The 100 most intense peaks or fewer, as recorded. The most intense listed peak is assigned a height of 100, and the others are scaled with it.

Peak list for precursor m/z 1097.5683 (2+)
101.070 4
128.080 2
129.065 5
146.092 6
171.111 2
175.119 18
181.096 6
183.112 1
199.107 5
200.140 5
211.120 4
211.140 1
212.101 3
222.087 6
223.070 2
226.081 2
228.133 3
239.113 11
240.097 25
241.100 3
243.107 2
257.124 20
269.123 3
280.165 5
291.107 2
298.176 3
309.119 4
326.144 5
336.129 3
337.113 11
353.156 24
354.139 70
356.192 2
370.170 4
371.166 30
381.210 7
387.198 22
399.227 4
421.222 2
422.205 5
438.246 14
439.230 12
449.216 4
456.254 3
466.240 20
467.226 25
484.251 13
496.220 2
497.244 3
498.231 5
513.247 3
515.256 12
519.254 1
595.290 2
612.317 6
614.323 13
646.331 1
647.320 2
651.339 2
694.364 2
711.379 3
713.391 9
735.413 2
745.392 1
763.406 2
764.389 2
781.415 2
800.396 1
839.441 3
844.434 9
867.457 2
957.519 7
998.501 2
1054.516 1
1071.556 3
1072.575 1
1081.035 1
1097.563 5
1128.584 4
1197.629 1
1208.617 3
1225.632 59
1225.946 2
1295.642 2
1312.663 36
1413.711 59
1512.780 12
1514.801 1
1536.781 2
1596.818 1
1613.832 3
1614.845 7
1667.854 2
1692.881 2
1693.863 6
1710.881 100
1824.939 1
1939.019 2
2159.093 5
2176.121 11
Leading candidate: QQNLPTVTSPGNLMVVQPDR
Probability correct: 0.99
Elemental formula: C93H156N28O31S; Error: +0.4 ppm; Bond coverage: 17 of 19; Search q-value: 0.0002; Precursor neutral mass: 2193.122 Da; Stretches of unproven order: P18-D19
Explained peaks:
1710.881	y16
354.139	b3-NH3
1225.632	y11
1413.711	y13
1312.663	y12
371.166	b3
240.097	b2-NH3
467.226	b4-NH3
353.156	b3-H2O
387.198	y3
466.240	b4-H2O
257.124	b2
175.119	y1
484.251	b4
614.323	y5
1512.780	y14
515.256	y4
239.113	b2-H2O
713.391	y6
844.434	y7
957.519	y8
612.317	internal PGNLMV
1693.863	y16-NH3
181.096	internal PT-H2O
280.165	internal PTV-H2O
200.140	internal NL-CO
199.107	internal PT
1097.563	p^2
498.231	y4-NH3
1128.584	y10
370.170	y3-NH3
101.070	a1
298.176	internal PTV
1208.617	y11-NH3
228.133	internal NL
1613.832	y15
1071.556	y9
456.254	a4
269.123	internal PGN
513.247	internal PGNLM
241.100	b2-NH3 isotope
497.244	y4-H2O
356.192	internal QNL
243.107	internal QN
763.406	b7-H2O
171.111	internal PT-CO
781.415	b7
1692.881	y16-H2O
764.389	b7-NH3
1295.642	y12-NH3

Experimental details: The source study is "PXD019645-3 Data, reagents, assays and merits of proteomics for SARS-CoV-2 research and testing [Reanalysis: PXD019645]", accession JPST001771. Experimental condition: material: cells. Digestion was done with trypsin. Acquired on Orbitrap Fusion Lumos.